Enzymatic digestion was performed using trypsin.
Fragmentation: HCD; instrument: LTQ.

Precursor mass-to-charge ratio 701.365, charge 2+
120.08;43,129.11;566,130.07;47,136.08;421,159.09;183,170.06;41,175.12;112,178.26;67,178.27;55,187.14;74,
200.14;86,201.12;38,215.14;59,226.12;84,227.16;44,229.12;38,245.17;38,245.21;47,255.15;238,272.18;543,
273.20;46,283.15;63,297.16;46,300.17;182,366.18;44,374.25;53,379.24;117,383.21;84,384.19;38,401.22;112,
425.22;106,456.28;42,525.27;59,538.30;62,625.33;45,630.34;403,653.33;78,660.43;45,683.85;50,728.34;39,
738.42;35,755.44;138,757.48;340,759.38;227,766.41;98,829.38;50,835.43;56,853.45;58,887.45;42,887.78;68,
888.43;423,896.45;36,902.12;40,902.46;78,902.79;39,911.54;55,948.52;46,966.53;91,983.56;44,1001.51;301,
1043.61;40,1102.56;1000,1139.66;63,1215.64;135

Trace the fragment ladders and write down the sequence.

The precursor at m/z 701.365, charge 2+, has a neutral mass of 1400.715 Da.

y ions in order from the C-terminus, measured from water plus a proton (19.018):
y1 175.12: +156.10 = R
y 630.34: +455.22 = a gap, not read here
y 759.38: +129.04 = E
y 888.43: +129.05 = E
y 1001.51: +113.08 = L/I
y 1102.56: +101.05 = T
y 1215.64: +113.08 = L/I
Between the last y ion and the whole peptide (MH+): 186.08 = W

b ions, from the N-terminus, starting at a proton (1.007):
b2 300.17: +299.16 = a gap that may be L/I + W (this step gives no order)
b3 401.22: +101.05 = T

These steps get as far as WLTLEE[gap 455.22]R, leaving the gaps open. Any L could be I.

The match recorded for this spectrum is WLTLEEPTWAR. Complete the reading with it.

PTWA accounts for the 455.22 gap (calc. 455.217).
The peptide's calculated mass is 1400.709 Da.

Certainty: 99%
Peak assignments: y1 = 175.12, y5 = 630.34, y6 = 759.38, y7 = 888.43, y8 = 1001.51, y9 = 1102.56, y10 = 1215.64, b2 = 300.17, b3 = 401.22, b3-H2O = 383.21, b5-H2O = 625.33, a2 = 272.18, int LT-CO = 187.14, int LT = 215.14, Imm-W = 159.09